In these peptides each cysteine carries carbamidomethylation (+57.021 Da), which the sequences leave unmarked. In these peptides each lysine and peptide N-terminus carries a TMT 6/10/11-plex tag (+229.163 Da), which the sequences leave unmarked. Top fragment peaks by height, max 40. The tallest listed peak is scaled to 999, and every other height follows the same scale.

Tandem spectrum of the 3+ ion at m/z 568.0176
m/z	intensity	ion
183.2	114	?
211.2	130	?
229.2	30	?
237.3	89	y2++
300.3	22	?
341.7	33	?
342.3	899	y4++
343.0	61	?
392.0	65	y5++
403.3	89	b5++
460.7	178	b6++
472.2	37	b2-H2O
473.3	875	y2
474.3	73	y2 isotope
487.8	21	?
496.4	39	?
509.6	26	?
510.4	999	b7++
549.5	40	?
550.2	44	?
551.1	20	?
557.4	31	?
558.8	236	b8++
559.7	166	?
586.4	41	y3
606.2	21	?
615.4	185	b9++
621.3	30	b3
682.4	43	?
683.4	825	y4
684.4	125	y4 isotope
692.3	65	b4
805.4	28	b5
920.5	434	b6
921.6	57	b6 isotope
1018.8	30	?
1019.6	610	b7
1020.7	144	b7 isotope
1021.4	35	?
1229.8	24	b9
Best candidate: FLMALDVPLPK
How sure: 99%
Mods: only the fixed ones
Elemental formula: C76[13C]8H138N14[15N]2O18S
Calculated monoisotopic mass: 1701.0305 Da
Precursor mass error: +0.3 ppm
Explained intensity: 87%
Source protein: methionine--tRNA ligase (PAPYR_783, A0ABQ8UUG6)
Protein positions: 1337-1347
Measured neutral mass: 1701.031 Da

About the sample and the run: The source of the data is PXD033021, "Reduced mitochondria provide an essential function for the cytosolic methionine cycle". The sample originates from Paratrimastix pyriformis. Sample conditions: material: cells; tmt channels: differential centrifugation subcellular fractions (LOPIT). The peptides result from digestion with trypsin. Spectra were recorded on Orbitrap Fusion using CID fragmentation. Low-resolution MS/MS; allow 0.5 m/z on fragment masses.